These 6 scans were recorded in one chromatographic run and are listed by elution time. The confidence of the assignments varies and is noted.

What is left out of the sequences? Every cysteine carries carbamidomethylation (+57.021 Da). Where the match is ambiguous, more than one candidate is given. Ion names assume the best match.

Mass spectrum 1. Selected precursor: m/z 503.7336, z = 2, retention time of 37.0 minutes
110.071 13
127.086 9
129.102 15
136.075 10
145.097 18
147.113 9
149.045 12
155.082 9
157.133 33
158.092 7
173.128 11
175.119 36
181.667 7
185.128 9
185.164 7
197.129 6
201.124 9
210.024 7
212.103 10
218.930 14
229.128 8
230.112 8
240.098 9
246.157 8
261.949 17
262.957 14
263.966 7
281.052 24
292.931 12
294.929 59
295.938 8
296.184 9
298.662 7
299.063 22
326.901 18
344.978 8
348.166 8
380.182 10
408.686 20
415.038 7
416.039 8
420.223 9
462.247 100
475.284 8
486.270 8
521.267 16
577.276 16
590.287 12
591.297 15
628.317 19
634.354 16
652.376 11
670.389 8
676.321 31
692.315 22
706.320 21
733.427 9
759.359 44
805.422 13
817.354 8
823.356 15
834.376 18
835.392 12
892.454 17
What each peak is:
mz,ion
175.12,y1
462.25,y3
577.28,y4
706.32,y5
834.38,y6
158.09,y1-NH3
348.17,y2-NH3
817.35,y6-NH3
408.69,y6-H2O^2
155.08,b2-H2O
145.10,a2
Proposed sequence: ATQEDPW(+3.99)R
Estimated confidence: 0.90
Precursor mass error: +1.1 ppm
Share of listed intensity explained: 26%
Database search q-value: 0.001
Measured neutral mass: 1005.453 Da

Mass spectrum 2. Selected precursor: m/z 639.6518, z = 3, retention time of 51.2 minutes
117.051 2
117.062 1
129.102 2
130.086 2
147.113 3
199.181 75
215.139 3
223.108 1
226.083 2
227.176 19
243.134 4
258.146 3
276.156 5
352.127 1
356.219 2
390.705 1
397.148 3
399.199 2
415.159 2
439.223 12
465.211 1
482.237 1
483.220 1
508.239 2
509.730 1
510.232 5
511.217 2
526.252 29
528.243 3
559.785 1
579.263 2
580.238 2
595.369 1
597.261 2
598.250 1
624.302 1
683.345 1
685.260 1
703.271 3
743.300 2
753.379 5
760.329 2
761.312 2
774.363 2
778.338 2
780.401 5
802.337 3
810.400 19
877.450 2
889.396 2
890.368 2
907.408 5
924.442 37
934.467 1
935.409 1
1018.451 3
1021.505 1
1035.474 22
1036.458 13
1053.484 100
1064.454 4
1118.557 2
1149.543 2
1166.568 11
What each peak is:
mz,ion
595.37,y5
Proposed sequence: VAAEN(+0.98)GHENYHVLGLHR
Estimated confidence: 0.45
Other contenders: VAAENGHEN(+0.98)YHVLGLHR (0.05)
The site of the modification is ambiguous.
Measured neutral mass: 1915.934 Da

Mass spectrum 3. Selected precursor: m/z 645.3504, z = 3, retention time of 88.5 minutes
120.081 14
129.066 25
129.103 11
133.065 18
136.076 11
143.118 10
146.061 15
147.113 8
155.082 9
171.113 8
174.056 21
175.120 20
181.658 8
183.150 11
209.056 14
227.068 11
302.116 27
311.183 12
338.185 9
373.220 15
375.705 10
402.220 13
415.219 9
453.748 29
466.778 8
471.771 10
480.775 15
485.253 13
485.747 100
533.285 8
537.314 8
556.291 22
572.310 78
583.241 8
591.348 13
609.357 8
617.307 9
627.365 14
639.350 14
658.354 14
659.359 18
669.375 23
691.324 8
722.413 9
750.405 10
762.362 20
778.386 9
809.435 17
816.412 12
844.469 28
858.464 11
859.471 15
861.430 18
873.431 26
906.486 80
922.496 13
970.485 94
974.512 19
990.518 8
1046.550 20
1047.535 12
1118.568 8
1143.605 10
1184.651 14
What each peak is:
mz,ion
175.12,y1
691.32,y5
762.36,y6
861.43,y7
974.51,y8
1184.65,y10
750.41,b7
375.71,b7^2
480.78,b9^2
537.31,b10^2
471.77,b9-H2O^2
722.41,a7
639.35,precursor-H2O^3
Proposed sequence: LRGQGHTPLLVACDLQR
Estimated confidence: 0.90
Precursor mass error: -1.2 ppm
Share of listed intensity explained: 15%
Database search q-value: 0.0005
Measured neutral mass: 1933.029 Da

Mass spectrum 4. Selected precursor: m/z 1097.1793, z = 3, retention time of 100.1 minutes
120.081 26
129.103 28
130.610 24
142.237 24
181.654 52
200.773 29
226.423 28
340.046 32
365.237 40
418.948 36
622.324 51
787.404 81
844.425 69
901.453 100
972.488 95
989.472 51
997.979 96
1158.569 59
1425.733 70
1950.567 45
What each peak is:
mz,ion
787.40,y7
844.43,y8
901.45,y9
972.49,y10
1158.57,y12
997.98,y21^2
989.47,y21-NH3^2
120.08,imm. F
Proposed sequence: FSTFYISGPYMPPAAGVETNGEAGGPGQQTTR with an M+1 precursor
Estimated confidence: 0.60
Measured neutral mass: 3288.516 Da (M+1 peak)

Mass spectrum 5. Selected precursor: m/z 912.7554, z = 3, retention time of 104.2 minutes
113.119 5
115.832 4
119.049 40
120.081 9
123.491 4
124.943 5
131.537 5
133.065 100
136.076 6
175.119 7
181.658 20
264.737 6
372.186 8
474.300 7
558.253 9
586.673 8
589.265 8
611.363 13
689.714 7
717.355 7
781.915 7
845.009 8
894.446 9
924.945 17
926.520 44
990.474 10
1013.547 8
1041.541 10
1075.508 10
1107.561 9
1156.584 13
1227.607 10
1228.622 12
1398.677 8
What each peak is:
mz,ion
175.12,y1
474.30,y4
611.36,y5
926.52,y8
1041.54,y9
1156.58,y10
1227.61,y11
120.08,imm. F
Proposed sequence: GDGGGLETAEFGMDGLADDPAFHSVLR with an M+2 precursor
Estimated confidence: 0.90
Share of listed intensity explained: 25%
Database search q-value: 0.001
Measured neutral mass: 2735.244 Da (M+2 peak)

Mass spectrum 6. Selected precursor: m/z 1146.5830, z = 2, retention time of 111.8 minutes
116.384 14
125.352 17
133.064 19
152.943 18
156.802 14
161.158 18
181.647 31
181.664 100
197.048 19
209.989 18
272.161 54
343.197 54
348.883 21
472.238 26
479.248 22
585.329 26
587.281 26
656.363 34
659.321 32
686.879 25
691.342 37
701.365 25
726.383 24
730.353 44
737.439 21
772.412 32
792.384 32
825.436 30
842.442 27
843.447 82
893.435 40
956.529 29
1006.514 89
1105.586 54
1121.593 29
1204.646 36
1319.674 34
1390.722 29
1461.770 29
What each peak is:
mz,ion
691.34,y6
792.38,y7
893.44,y8
1006.51,y9
1105.59,y10
1204.65,y11
1319.67,y12
1390.72,y13
1461.77,y14
272.16,b3
343.20,b4
587.28,y5-NH3
Proposed sequence: TGLAVLDCAADVVLTTSQAETR with an M+1 precursor
Estimated confidence: 0.99
Share of listed intensity explained: 39%
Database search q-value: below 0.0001
Measured neutral mass: 2291.151 Da (M+1 peak)

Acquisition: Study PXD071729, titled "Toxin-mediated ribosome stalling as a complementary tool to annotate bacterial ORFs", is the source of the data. organism=Mycobacterium tuberculosis H37Rv. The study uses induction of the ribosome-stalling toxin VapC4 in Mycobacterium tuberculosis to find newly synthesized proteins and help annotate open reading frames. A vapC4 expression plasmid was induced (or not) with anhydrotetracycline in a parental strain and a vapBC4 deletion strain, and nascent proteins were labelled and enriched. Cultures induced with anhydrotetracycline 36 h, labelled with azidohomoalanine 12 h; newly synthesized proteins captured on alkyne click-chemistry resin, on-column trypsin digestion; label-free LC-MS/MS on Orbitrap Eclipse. Digestion protease: trypsin. The instrument in this experiment was Orbitrap Eclipse.